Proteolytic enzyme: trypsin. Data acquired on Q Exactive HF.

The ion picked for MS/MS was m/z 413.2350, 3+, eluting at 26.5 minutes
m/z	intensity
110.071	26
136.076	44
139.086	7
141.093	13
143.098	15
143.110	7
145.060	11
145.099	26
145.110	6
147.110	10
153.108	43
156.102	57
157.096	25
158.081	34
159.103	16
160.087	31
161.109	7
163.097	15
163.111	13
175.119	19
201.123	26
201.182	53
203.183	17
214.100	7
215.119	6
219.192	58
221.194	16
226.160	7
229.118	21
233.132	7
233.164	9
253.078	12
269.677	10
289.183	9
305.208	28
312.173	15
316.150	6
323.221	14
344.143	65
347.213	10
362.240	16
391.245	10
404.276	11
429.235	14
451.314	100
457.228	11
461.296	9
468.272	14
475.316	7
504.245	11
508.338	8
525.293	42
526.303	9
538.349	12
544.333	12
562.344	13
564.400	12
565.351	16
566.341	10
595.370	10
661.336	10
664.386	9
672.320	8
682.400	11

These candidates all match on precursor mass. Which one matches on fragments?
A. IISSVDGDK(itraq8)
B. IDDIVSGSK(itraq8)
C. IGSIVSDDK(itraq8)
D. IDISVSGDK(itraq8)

Choice B (IDDIVSGSK(itraq8)). Matching b and y ions: 3 for A, 9 for B, 3 for C and 5 for D.

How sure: 0.99
Matched peaks:
y1	451.314
y1 2+	226.160
y2	538.349
y2 2+	269.677
y3	595.370
y4	682.400
b2	229.118
b3	344.143
b4	457.228
y3-H2O 2+	289.183
y4-H2O	664.386
a2	201.123
a3	316.150
a4	429.235